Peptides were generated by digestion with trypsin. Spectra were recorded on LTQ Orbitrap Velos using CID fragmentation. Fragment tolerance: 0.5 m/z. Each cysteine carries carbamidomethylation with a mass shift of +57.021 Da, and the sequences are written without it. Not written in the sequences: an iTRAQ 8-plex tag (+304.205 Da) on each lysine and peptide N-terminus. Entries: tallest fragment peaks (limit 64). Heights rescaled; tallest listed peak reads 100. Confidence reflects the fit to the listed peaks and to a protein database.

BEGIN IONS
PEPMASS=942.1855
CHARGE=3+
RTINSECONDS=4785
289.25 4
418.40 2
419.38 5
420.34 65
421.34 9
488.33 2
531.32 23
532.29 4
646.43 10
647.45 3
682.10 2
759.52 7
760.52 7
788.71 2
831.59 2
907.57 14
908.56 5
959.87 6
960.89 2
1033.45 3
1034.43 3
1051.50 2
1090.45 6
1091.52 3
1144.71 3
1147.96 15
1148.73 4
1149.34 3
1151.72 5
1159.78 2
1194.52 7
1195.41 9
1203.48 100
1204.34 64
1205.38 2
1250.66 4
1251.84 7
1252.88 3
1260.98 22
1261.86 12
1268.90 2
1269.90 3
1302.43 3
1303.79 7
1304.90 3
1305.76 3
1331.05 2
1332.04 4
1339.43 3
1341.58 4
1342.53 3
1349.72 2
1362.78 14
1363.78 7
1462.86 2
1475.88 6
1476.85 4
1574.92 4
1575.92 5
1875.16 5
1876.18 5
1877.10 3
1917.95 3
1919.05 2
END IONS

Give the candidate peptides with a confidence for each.
DPENFPFVVLGNKIDLENR
Confidence in the match: near certain

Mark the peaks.
289.25 y2, 418.40 y3, 531.32 y4, 759.52 y6, 1362.78 y9, 682.10 y9++, 1475.88 y10, 1574.92 y11, 959.87 y14++, 1203.48 y18++, 420.34 b1, 907.57 b5, 1151.72 b7, 1250.66 b8, 1349.72 b9, 1462.86 b10, 1147.96 b15++, 1268.90 b17++, 1195.41 b16-H2O++, 646.43 y5 or b3, 421.34 b1 13C, 532.29 y4 13C, 908.56 b5 13C, 1363.78 y9 13C, 1476.85 y10 13C, 1575.92 y11 13C

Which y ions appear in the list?
y2, y3, y4, y6, y9, y10, y11, y14 and y18.

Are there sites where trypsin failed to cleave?
The sequence shows 1: after K13.